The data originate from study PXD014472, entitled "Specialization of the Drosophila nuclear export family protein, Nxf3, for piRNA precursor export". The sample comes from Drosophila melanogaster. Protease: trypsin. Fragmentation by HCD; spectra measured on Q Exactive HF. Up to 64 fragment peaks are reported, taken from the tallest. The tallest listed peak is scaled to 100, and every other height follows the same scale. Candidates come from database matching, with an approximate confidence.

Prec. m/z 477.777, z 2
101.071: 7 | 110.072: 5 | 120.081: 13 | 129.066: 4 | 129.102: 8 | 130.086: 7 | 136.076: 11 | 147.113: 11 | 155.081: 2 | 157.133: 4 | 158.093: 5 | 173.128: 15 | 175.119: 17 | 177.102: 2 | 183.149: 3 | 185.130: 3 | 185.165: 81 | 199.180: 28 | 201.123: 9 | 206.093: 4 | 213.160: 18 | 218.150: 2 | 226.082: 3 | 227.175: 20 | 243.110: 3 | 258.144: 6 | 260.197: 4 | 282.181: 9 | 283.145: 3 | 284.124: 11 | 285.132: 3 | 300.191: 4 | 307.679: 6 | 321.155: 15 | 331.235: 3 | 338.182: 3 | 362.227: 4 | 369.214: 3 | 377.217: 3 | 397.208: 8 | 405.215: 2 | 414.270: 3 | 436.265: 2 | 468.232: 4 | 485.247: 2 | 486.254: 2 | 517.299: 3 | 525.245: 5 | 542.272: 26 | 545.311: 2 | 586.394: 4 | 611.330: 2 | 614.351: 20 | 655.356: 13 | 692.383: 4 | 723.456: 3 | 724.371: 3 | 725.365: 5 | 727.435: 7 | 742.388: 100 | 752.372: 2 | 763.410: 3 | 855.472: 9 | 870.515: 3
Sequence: VISIGFYR
ID confidence: firm, 99%
PTMs: none | Chemical formula: C46H71N11O11 | Explained intensity: 62% | Backbone bonds with an ion: 7 of 7 | From protein: Maternal protein exuperantia (exu, P28750) | Position in protein: 85-92 | Organism: Drosophila melanogaster
Peak labels: {"742.388": "y6+", "185.165": "a2+", "542.272": "y4+", "213.160": "b2+", "175.119": "y1+", "321.155": "y2-NH3+", "173.128": "IS-CO internal", "120.081": "imm F", "655.356": "y5+", "136.076": "imm Y", "201.123": "IS internal", "855.472": "y7+", "282.181": "b3-H2O+", "258.144": "SIG internal", "158.093": "y1-NH3+", "525.245": "y4-NH3+", "725.365": "y6-NH3+", "300.191": "b3+", "338.182": "y2+", "724.371": "y6-H2O+", "485.247": "y3+", "405.215": "SIGF internal"}